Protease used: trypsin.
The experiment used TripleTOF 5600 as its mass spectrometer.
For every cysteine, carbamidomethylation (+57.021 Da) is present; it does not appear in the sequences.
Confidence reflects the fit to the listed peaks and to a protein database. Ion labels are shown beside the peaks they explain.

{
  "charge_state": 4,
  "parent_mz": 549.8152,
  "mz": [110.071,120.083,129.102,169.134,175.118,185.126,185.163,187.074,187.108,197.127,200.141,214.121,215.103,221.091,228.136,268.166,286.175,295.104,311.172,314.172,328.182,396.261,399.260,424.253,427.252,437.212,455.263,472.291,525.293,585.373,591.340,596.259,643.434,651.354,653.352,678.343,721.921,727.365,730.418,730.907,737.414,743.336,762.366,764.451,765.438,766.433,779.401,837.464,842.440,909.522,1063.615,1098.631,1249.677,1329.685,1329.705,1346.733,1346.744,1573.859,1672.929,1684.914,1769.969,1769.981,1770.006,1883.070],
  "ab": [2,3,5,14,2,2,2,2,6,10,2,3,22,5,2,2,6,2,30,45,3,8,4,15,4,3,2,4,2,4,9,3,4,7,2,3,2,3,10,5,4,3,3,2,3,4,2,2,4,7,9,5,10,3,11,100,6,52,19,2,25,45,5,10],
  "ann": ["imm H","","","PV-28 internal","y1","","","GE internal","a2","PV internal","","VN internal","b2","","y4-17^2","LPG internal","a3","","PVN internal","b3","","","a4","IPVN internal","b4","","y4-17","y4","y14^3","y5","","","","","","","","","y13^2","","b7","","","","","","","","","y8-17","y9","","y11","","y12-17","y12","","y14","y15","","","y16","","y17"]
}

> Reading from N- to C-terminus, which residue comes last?
Arginine (R).

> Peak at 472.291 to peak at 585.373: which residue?
gap=113.082; residue=leucine or isoleucine (L/I); residue mass=113.084

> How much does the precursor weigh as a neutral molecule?
The value is 2195.232 Da, the product of (m/z − 1.00728) and 4.

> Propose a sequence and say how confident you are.
VDVIPVNLPGEHGQRLPISR - 0.90

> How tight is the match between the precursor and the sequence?
The theoretical m/z is 549.8116, which gives an error of +6.5 ppm.

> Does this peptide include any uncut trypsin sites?
The sequence shows 1: after R15.

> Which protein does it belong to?
Fibronectin (FN1, A0A8D1VDG8), residues 940 to 959; it is shared, with other genes numbering 9.